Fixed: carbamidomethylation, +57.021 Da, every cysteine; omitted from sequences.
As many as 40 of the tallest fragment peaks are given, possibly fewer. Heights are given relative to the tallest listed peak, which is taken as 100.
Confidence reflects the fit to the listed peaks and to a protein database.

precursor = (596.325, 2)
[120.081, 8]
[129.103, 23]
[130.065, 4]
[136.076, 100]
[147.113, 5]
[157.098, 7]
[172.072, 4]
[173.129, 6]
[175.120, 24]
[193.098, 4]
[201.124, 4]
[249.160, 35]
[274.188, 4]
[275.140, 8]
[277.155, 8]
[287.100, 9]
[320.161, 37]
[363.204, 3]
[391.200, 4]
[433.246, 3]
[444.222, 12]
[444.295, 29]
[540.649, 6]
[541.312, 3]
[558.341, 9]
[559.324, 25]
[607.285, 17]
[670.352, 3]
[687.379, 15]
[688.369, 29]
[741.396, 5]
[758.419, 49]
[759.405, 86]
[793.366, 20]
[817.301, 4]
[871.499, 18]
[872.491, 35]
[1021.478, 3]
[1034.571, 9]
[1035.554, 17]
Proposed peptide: GVYIAEN[Deamidated]GLVR, probability 98%
Mods: deamidation on N7
Elemental formula: C53H86N14O17
Bonds covered: 8 of 10
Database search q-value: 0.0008
Ions assigned: 129.103 a2 | 136.076 immonium Y | 157.098 b2 | 175.120 y1 | 249.160 YI-CO internal | 274.188 y2 | 277.155 YI internal | 320.161 b3 | 433.246 b4 | 444.295 y4 | 559.324 y5 | 670.352 y6-H2O | 688.369 y6 | 741.396 y7-H2O | 759.405 y7 | 872.491 y8 | 1035.554 y9

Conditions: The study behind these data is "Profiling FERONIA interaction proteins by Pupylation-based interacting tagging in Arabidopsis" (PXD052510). The biological material was derived from Arabidopsis thaliana. The sample: strain: Col-0; extract: anti-FLAG immunoprecipitation of pupylated proteins. The protease used was trypsin. Mass spectrometer Orbitrap Fusion Lumos, fragmentation HCD.